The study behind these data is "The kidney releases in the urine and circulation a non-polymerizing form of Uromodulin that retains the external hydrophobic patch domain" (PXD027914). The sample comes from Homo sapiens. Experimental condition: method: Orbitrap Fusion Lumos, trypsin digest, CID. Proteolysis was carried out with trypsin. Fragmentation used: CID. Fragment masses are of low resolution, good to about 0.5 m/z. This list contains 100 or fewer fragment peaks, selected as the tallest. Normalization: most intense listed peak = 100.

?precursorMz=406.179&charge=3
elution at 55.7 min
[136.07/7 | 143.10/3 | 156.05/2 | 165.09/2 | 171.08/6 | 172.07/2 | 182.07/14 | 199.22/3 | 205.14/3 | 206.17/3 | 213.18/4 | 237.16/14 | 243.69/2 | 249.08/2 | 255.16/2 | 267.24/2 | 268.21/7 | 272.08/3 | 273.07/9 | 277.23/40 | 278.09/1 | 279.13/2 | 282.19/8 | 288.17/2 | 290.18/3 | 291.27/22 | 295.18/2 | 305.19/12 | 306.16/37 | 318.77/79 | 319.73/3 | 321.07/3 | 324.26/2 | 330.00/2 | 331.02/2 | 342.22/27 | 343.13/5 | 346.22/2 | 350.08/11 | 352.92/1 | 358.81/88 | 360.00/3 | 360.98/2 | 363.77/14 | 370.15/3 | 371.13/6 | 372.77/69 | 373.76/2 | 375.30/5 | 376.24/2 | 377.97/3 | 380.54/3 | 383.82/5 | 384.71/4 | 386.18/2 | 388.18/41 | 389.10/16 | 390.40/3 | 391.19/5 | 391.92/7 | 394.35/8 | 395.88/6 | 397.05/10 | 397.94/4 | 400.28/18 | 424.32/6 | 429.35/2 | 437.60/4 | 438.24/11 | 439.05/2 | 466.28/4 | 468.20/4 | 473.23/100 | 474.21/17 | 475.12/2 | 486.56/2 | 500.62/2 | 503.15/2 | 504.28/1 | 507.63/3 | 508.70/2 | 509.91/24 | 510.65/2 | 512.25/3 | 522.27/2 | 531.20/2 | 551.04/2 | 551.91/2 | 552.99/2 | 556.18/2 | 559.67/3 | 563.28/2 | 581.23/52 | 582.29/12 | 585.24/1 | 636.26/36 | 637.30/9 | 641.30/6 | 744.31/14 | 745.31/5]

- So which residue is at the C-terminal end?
  Histidine, written H.

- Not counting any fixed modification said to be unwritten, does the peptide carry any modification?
  No, none to report.

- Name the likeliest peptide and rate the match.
  DSHAGLYMWH - 99%

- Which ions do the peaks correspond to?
    473.23 y3
  318.77 y4^2
  372.77 b7^2
  581.23 b6
  636.26 y4
  342.22 y2
  291.27 b6^2
  400.28 p-H2O^3
  474.21 y3 isotope
  363.77 b7-H2O^2
  744.31 b7
  237.16 y3^2
  582.29 b6 isotope
  438.24 b8^2
  637.30 y4 isotope
  136.07 Y immonium
  745.31 b7 isotope
  468.20 b5
  156.05 y1

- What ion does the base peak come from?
  The signal at m/z 473.23 corresponds to y3, namely the last 3 residues (MWH), charge 1+.

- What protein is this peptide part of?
  Secreted and transmembrane protein 1 (SECTM1, Q8WVN6), residues 109 to 118.